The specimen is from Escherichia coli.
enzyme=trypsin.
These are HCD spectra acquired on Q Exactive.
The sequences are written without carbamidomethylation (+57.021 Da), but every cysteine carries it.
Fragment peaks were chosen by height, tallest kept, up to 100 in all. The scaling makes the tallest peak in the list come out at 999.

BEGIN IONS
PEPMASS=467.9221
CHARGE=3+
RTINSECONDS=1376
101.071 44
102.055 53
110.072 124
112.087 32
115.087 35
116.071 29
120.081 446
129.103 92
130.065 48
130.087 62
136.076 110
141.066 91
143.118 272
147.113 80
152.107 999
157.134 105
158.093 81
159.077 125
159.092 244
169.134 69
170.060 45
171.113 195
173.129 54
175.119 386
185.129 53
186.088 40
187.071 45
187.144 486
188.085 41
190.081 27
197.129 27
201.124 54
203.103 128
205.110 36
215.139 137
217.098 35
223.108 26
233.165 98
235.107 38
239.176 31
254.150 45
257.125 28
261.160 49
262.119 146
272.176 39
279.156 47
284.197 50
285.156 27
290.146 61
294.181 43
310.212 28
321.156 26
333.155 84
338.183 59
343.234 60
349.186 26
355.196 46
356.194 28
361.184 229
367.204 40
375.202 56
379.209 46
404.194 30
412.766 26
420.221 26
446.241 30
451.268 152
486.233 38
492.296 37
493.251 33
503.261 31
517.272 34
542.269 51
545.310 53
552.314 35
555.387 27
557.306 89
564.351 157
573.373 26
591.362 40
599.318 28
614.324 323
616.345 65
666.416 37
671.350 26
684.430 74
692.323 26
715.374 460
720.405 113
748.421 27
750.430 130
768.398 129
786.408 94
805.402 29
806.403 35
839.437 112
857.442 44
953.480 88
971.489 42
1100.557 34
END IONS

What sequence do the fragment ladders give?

With a charge of 3+, the precursor at m/z 467.9221 amounts to 1400.744 Da as a neutral molecule.

y-ion series, C-terminus onward, starting at 19.018 (water plus a proton):
y1 175.119: +156.101 = R
y2 290.146: +115.027 = D
y3 361.184: +71.038 = A
y? 557.306: +196.122 = a gap that may be P + V (this step gives no order)
y? 614.324: +57.018 = G
y? 715.374: +101.050 = T
y? 786.408: +71.034 = A
y? 857.442: +71.034 = A
y? 971.489: +114.047 = N
Whole peptide (MH+) minus the last y ion: 430.26 = a gap of unknown composition

b ions read from the N-terminal end; the starting point is a proton (1.007):
b2 171.113: +170.106 = a gap that may be A + V, or G + L/I (this step gives no order)
b3 284.197: +113.084 = L/I
b5 545.310: +261.113 = a gap that may be F + N (this step gives no order)
b6 616.345: +71.035 = A

Given the precursor mass, the b ion at 284.197 and the y ion at 971.489 break bonds that are 147.07 apart: F

Combined: {170.106}LFNAATG{196.122}ADR. These steps give only the mass of each gap. Leu and Ile weigh the same, so both are written L.

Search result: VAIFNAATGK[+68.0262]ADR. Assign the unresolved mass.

Gap 170.106 -> VA (170.106)
Gap 196.122 -> K[+68.0262] (196.121)
The whole peptide comes to 1400.741 Da, against 1400.744 measured.

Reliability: strong, 90%
Annotation:
y1: 175.119
y2: 290.146
y3: 361.184
y4: 557.306
y4^2+: 279.156
y5: 614.324
y6: 715.374
y7: 786.408
y8: 857.442
y9: 971.489
b2: 171.113
b3: 284.197
b5: 545.310
b6: 616.345
y1-NH3: 158.093
y6-H2O^2+: 349.186
y7-H2O: 768.398
y8-H2O: 839.437
y8-H2O^2+: 420.221
y9-H2O: 953.480
y10-H2O: 1100.557
b6-NH3: 599.318
a2: 143.118
NAA internal: 257.125
FNA internal: 333.155
TGK[+68.0262] internal: 355.196
IFN internal: 375.202
FNAA internal: 404.194
AIFN internal: 446.241
imm. R-NH3: 112.087
imm. F: 120.081